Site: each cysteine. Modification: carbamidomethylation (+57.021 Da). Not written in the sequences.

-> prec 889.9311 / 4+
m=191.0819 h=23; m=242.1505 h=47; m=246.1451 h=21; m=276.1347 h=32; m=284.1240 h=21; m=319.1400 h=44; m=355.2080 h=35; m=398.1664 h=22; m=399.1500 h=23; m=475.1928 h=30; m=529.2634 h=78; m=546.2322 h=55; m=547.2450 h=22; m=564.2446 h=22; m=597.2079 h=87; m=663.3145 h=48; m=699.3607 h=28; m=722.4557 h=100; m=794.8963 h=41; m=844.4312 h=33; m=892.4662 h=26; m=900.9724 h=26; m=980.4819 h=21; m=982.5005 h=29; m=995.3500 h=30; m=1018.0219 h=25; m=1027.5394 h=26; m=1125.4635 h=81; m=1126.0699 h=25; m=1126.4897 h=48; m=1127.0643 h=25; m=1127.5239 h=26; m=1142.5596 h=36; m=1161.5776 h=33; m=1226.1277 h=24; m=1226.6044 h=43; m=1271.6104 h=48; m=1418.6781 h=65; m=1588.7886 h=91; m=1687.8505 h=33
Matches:
1. [+43.0058]-FQSSAVMALQEASEAYLVGLFEDTNLCAIHAK (99%)
Modifications: carbamylation on the N-terminus; Molecular formula: C156H242N40O51S2; Monoisotopic mass: 3555.7014 Da; Backbone bonds with an ion: 17 of 31; Precursor neutral mass: 3555.695 Da
Marked peaks:
  355.2080 y3
  699.3607 y6
  1027.5394 y9
  1142.5596 y10
  1271.6104 y11
  1418.6781 y12
  1588.7886 y14
  794.8963 y14++
  1687.8505 y15
  844.4312 y15++
  900.9724 y16++
  982.5005 y17++
  1018.0219 y18++
  1126.0699 y20++
  1161.5776 y21++
  191.0819 b1
  319.1400 b2
  564.2446 b5
  663.3145 b6
  892.4662 y16-NH3++
  475.1928 b4-H2O
  546.2322 b5-H2O
  242.1505 internal-LQ

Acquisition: The sample comes from Homo sapiens. The sample: extract: phosphotyrosine immunoprecipitation. Proteolysis: trypsin. Fragmentation type: HCD.